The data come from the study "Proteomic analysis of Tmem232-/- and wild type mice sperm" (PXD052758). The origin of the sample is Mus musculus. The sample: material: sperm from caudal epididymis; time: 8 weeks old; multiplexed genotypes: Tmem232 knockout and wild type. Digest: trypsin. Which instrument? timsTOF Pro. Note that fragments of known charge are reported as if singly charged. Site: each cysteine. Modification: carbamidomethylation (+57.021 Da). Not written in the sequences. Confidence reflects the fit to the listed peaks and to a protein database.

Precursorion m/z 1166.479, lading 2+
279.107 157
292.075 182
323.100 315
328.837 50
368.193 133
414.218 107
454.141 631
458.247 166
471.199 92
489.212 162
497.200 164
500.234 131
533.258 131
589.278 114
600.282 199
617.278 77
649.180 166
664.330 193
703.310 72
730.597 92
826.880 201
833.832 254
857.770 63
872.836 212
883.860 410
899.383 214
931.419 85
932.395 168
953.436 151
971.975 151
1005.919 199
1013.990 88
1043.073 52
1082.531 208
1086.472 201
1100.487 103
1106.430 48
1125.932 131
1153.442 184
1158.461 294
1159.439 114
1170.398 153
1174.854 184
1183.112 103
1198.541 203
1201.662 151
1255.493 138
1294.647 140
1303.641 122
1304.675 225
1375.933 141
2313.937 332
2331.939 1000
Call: NTAAMVCSLENREECLMCGS, probability 90%
Modified residues: only the fixed ones
Monoisotopic mass: 2330.9422 Da
Intensity explained: 26%
Bonds covered: 5 of 19
Protein: Ribonucleoside-diphosphate reductase large subunit (Rrm1, P07742)
Location: 773-792
Protein's organism: Mus musculus
Precursor neutral mass: 2330.943 Da
Order not shown by the fragments: N1-M5, C7-E10, N11-L16, C18-S20
Explained peaks:
279.107 157 [unassigned]
292.075 182 [unassigned]
323.100 315 [y3]
328.837 50 [unassigned]
368.193 133 [unassigned]
414.218 107 [unassigned]
454.141 631 [y4]
458.247 166 [unassigned]
471.199 92 [b5-H2O]
489.212 162 [b5]
497.200 164 [unassigned]
500.234 131 [unassigned]
533.258 131 [unassigned]
589.278 114 [unassigned]
600.282 199 [unassigned]
617.278 77 [unassigned]
649.180 166 [unassigned]
664.330 193 [unassigned]
703.310 72 [unassigned]
730.597 92 [unassigned]
826.880 201 [unassigned]
833.832 254 [unassigned]
857.770 63 [unassigned]
872.836 212 [y14^2]
883.860 410 [unassigned]
899.383 214 [unassigned]
931.419 85 [unassigned]
932.395 168 [unassigned]
953.436 151 [unassigned]
971.975 151 [unassigned]
1005.919 199 [unassigned]
1013.990 88 [unassigned]
1043.073 52 [unassigned]
1082.531 208 [unassigned]
1086.472 201 [unassigned]
1100.487 103 [unassigned]
1106.430 48 [unassigned]
1125.932 131 [unassigned]
1153.442 184 [unassigned]
1158.461 294 [unassigned]
1159.439 114 [unassigned]
1170.398 153 [unassigned]
1174.854 184 [unassigned]
1183.112 103 [unassigned]
1198.541 203 [unassigned]
1201.662 151 [unassigned]
1255.493 138 [y10]
1294.647 140 [unassigned]
1303.641 122 [unassigned]
1304.675 225 [unassigned]
1375.933 141 [unassigned]
2313.937 332 [unassigned]
2331.939 1000 [precursor]